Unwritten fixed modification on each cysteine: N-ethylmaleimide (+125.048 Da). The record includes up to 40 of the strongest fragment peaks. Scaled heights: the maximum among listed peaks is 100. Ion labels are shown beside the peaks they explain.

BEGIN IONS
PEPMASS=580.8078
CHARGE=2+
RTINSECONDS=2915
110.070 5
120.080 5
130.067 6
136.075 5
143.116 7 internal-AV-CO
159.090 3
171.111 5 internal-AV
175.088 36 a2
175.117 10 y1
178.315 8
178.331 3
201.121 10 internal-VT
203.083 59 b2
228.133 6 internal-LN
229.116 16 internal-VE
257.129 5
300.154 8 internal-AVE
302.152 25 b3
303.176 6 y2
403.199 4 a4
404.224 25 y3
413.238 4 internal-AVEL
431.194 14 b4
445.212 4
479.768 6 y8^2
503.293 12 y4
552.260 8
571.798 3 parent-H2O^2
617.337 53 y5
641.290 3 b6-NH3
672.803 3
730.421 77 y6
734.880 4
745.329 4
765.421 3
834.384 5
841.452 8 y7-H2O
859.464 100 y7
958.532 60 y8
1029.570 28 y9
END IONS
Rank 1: MAVELNVTQR
How sure: very high
Could also be: none in contention
Mods: none
Elemental formula: C48H85N15O16S
Theoretical neutral mass: 1159.6019 Da
Precursor error: -0.8 ppm
Intensity explained: 89%
Backbone bonds with an ion: 9 of 9
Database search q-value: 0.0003
Order not fixed by the main ion series: none

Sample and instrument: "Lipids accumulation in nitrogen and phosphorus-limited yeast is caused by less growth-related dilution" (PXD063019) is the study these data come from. The study covers Yarrowia lipolytica and Rhodotorula toruloides. Experimental condition: strain: IFO0880; material: cells; method: label-free data-dependent acquisition, Orbitrap Fusion Lumos. Proteins were proteolysed with trypsin. Spectra were acquired by HCD fragmentation.